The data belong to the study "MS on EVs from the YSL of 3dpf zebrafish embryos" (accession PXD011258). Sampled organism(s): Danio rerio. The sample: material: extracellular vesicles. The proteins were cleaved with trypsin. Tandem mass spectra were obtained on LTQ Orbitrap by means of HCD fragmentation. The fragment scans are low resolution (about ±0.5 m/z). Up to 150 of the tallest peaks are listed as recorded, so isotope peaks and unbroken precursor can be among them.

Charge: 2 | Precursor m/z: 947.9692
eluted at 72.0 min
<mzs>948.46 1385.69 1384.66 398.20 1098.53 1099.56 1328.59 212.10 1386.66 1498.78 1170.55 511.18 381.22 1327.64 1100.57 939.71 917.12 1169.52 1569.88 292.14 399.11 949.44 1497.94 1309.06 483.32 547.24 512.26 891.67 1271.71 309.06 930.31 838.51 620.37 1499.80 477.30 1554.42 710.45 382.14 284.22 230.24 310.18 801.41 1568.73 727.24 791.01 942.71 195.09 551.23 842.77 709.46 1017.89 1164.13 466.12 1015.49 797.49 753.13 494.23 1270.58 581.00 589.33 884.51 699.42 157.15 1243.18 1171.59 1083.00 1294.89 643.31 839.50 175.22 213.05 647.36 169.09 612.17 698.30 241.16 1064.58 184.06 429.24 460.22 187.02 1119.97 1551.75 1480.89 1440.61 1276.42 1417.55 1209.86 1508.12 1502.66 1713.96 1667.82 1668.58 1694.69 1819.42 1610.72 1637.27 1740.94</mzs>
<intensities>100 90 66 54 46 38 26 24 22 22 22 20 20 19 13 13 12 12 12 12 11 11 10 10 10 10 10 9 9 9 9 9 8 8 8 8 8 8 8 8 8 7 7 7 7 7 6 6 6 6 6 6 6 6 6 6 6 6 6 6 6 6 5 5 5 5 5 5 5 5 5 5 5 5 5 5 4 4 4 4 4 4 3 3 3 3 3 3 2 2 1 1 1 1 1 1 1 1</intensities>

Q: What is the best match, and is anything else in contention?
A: NPDAIGGTAPYQYSTALR 0.99

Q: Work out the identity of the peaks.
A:
- y1, 175.22
- y4, 460.22
- y5, 547.24
- y6, 710.45
- y7, 838.51
- y9, 1098.53
- y10, 1169.52
- y11, 1270.58
- y12, 1327.64
- y13, 1384.66
- y14, 1497.94
- y15, 1568.73
- b2, 212.10
- b4, 398.20
- b5, 511.18
- b9, 797.49
- y1-H2O, 157.15
- y15-NH3, 1551.75
- b2-NH3, 195.09
- b3-H2O, 309.06
- b4-NH3, 381.22
- b5-NH3, 494.23
- b6-NH3, 551.23
- b14-H2O, 1417.55
- a2, 184.06
- a5, 483.32
- a8, 698.30
- precursor-NH3(2+), 939.71
- b4 iso1, 399.11
- y7 iso1, 839.50
- y9 iso1, 1099.56